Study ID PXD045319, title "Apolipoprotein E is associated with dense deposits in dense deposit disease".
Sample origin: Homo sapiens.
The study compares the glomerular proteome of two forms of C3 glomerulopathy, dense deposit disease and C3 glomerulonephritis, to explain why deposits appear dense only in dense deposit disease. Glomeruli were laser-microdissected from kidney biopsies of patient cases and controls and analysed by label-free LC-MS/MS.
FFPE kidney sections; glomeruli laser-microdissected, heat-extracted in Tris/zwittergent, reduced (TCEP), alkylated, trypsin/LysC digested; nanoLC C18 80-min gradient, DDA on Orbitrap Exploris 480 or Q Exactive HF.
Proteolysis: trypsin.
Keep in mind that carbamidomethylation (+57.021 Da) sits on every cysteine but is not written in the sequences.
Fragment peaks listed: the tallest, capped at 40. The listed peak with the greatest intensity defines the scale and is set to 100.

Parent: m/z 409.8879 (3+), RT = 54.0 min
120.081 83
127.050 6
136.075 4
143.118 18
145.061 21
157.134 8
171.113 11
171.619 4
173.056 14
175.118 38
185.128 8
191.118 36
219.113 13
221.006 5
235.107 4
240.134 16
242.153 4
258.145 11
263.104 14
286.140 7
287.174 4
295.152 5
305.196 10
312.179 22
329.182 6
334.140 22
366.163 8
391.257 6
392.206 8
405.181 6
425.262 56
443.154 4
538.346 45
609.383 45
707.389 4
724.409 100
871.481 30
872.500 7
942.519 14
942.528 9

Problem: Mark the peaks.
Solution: y(6) 724.409 | imm. F 120.081 | y(3) 425.262 | y(4) 538.346 | y(5) 609.383 | y(1) 175.118 | internal AF-CO 191.118 | y(7) 871.481 | y(2) 312.179 | internal AFN[Deamidated] 334.140 | a(2) 145.061 | internal GL-CO 143.118 | internal FN[Deamidated] 263.104 | b(2) 173.056 | y(8) 942.519 | internal AF 219.113 | internal GL 171.113 | a(3) 258.145 | y(5)(2+) 305.196 | internal LA 185.128 | internal LA-CO 157.134 | b(3) 286.140 | internal AFN[Deamidated]A 405.181 | y(2)-NH3 295.152 | internal GLA 242.153 | y(6)-NH3 707.389 | internal FN[Deamidated]-CO 235.107

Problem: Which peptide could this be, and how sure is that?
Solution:
1. DGLAFN[Deamidated]ALIHR (prob. 99%)